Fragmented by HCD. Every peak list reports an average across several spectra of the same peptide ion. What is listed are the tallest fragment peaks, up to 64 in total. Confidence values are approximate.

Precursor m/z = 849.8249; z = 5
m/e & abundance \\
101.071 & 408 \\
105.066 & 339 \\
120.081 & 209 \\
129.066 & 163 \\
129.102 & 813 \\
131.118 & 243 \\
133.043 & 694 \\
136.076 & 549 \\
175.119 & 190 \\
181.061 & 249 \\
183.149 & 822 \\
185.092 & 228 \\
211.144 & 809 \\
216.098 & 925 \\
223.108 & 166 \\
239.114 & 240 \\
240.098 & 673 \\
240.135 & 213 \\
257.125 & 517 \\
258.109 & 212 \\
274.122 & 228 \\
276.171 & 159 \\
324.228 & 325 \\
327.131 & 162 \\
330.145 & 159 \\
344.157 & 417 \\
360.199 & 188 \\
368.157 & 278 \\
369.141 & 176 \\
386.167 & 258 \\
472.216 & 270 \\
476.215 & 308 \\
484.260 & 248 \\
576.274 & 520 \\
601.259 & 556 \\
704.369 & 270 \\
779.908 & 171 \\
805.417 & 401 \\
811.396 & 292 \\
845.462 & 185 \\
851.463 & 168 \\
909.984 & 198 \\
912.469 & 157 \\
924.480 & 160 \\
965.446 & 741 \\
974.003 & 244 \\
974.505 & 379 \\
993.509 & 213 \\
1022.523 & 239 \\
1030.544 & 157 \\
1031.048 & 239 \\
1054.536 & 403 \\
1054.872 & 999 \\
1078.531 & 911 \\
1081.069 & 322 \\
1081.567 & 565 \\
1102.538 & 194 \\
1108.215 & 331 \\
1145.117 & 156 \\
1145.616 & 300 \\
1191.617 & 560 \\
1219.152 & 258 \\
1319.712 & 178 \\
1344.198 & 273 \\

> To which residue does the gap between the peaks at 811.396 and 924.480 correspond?
The separation is 113.084, consistent with leucine or isoleucine (L/I) at residue mass 113.084.

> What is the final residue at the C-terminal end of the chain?
Arginine, symbol R.

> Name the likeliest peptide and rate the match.
SQQQEPLLC(+57.02)PSYQSYFKTIEELQQKILC(+57.02)TKSENAR
ID confidence: 99%

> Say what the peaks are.
101.07,imm. Q
120.08,imm. F
133.04,imm. C(cam)
136.08,imm. Y
175.12,y1
183.15,int PL-CO
185.09,int PS
211.14,int PL
216.10,b2
240.10,int QE-H2O
257.13,int QQ
258.11,int QE
274.12,int LC(+57.02)
276.17,int FK
324.23,int PLL
327.13,b3-NH3
344.16,b3
360.20,y3
368.16,int QQE-H2O
386.17,int QQE
472.22,b4
476.22,int PSYQ
484.26,int PLLC(+57.02)
576.27,y5
601.26,b5
704.37,y6
779.91,y13-NH3++
805.42,y7
811.40,b7
924.48,b8
965.45,y8
974.00,y16++
974.51,y16++ M+1
1030.54,y17++
1031.05,y17++ M+1
1054.54,y26+++
1054.87,y26+++ M+1
1078.53,y9
1081.07,y18++
1081.57,y18++ M+1
1145.12,y19++
1145.62,y19++ M+1
1191.62,y10
1319.71,y11